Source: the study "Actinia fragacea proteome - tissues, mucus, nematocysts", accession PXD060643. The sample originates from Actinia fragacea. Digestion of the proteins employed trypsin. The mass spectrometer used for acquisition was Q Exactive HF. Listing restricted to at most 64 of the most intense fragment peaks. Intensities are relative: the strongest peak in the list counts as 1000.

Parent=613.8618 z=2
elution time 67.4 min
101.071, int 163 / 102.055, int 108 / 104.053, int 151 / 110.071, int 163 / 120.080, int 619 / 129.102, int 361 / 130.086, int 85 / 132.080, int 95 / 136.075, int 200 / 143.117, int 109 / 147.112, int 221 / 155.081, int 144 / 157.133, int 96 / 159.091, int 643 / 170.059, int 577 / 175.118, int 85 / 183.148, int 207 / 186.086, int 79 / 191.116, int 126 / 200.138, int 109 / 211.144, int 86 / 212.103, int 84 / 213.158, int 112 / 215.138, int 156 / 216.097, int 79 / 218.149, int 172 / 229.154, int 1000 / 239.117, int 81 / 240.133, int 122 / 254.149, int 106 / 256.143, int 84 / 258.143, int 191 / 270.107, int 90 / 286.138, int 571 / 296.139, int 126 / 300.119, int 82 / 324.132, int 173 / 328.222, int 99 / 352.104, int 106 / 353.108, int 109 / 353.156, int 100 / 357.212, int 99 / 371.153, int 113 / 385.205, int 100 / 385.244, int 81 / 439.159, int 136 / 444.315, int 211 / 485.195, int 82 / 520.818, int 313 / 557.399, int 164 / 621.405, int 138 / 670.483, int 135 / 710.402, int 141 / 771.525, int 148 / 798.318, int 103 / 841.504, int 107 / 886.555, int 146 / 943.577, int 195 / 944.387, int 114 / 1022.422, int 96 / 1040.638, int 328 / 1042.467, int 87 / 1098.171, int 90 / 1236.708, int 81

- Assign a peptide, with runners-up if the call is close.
  WPGDTIILLAK
Conf.: 99%

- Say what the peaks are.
  m/z 147.112: y_1
m/z 218.149: y_2
m/z 444.315: y_4
m/z 557.399: y_5
m/z 670.483: y_6
m/z 771.525: y_7
m/z 886.555: y_8
m/z 943.577: y_9
m/z 1040.638: y_10
m/z 520.818: y_10++
m/z 129.102: y_1-H2O
m/z 130.086: y_1-NH3
m/z 200.138: y_2-H2O
m/z 256.143: a_2
m/z 270.107: internal-PGD
m/z 328.222: internal-TII
m/z 371.153: internal-PGDT
m/z 159.091: W immonium